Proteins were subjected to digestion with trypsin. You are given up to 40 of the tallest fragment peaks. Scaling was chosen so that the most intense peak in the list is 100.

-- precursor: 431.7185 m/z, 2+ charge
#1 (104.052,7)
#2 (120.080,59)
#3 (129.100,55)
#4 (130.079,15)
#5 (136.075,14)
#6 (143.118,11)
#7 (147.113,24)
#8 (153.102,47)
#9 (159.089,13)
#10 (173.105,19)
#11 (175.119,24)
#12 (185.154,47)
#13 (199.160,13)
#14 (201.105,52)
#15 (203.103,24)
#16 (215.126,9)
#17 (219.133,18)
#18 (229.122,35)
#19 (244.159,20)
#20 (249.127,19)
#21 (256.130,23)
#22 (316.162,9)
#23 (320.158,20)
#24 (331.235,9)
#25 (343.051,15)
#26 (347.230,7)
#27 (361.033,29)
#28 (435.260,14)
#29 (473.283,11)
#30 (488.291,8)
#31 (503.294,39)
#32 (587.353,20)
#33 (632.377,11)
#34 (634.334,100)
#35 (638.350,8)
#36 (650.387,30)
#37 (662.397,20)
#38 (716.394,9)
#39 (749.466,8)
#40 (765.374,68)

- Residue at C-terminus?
  Arginine, symbol R.

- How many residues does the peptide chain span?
  It contains 8 residues.

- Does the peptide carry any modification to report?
  Modifications to report: none.

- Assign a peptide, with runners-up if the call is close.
  PMMGITGR
Match probability: 99%
Other contenders: none

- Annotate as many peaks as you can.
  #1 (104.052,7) immonium M
#2 (120.080,59) ?
#3 (129.100,55) ?
#4 (130.079,15) ?
#5 (136.075,14) ?
#6 (143.118,11) ?
#7 (147.113,24) ?
#8 (153.102,47) ?
#9 (159.089,13) ?
#10 (173.105,19) ?
#11 (175.119,24) y1
#12 (185.154,47) ?
#13 (199.160,13) ?
#14 (201.105,52) a2
#15 (203.103,24) ?
#16 (215.126,9) y4-NH3++
#17 (219.133,18) ?
#18 (229.122,35) ?
#19 (244.159,20) ?
#20 (249.127,19) ?
#21 (256.130,23) ?
#22 (316.162,9) y3-NH3
#23 (320.158,20) ?
#24 (331.235,9) ?
#25 (343.051,15) ?
#26 (347.230,7) ?
#27 (361.033,29) ?
#28 (435.260,14) ?
#29 (473.283,11) ?
#30 (488.291,8) ?
#31 (503.294,39) y5
#32 (587.353,20) ?
#33 (632.377,11) ?
#34 (634.334,100) y6
#35 (638.350,8) ?
#36 (650.387,30) ?
#37 (662.397,20) ?
#38 (716.394,9) ?
#39 (749.466,8) ?
#40 (765.374,68) y7